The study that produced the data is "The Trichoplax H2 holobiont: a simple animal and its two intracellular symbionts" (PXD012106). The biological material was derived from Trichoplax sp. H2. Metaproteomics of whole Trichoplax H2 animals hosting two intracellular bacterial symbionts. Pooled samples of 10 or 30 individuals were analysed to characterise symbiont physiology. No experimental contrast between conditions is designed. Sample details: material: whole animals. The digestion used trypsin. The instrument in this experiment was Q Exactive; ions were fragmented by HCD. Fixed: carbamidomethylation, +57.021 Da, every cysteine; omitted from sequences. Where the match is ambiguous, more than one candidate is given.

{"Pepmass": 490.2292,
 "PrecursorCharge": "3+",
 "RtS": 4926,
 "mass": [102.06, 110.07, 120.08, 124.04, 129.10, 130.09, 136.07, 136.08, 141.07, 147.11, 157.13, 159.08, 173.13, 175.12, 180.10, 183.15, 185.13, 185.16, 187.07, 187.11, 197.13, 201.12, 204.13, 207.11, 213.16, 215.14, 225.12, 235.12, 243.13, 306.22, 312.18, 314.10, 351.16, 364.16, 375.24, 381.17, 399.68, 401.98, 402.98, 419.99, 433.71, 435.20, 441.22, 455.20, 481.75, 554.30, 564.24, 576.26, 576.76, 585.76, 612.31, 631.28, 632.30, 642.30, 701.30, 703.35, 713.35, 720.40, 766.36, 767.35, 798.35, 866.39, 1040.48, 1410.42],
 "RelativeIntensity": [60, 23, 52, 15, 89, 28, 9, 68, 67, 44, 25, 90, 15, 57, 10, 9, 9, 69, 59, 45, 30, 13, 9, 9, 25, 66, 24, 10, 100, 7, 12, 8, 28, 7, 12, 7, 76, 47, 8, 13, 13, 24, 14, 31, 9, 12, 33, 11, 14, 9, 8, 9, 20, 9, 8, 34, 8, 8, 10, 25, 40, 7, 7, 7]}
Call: GEIELEPHEACGK (near certain, 99%)
Elemental formula: C61H97N17O23S; Theoretical neutral mass: 1467.6664 Da; Mass error: -0.4 ppm; Explained intensity: 42%; Measured neutral mass: 1467.666 Da
Peak annotations: 147.11: y1 | 204.13: y2 | 364.16: y3 | 435.20: y4 | 564.24: y5 | 701.30: y6 | 351.16: y6^2 | 798.35: y7 | 399.68: y7^2 | 1040.48: y9 | 187.07: b2 | 129.10: y1-18 | 130.09: y1-17 | 187.11: y2-17 | 455.20: y8-18^2 | 576.26: y10-18^2 | 159.08: a2 | 102.06: imm(E) | 110.07: imm(H) | 576.76: y10-18^2 13C